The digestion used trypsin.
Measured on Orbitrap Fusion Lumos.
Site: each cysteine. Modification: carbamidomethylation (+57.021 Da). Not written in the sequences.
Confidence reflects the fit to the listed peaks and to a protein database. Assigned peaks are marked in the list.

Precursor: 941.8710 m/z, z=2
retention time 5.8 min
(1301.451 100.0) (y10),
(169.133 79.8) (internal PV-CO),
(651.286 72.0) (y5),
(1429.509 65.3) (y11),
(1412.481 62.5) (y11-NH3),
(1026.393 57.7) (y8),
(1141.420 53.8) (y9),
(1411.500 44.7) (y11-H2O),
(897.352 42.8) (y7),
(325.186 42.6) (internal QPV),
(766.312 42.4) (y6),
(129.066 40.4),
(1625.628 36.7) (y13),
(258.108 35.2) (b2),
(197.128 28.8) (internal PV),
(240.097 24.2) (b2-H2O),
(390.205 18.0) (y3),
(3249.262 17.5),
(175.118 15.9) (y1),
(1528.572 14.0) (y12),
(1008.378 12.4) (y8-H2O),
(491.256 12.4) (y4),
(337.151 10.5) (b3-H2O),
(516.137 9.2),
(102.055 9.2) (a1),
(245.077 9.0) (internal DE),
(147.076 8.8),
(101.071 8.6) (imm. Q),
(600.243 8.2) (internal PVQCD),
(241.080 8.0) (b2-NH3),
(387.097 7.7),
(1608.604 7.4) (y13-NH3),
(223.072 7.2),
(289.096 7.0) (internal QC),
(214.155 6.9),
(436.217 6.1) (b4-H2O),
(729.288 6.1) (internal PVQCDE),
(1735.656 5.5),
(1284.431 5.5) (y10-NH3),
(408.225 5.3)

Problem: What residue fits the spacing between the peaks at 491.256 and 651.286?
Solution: The interval measures 160.030 and matches cysteine (C) with carbamidomethylation, residue mass 160.031.

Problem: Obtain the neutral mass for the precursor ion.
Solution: 1881.727 Da; that is (m/z − 1.00728) times 2.

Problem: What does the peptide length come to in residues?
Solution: Number of residues: 15.

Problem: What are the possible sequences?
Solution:
* EQPVQCDEMDCTSQR: 0.99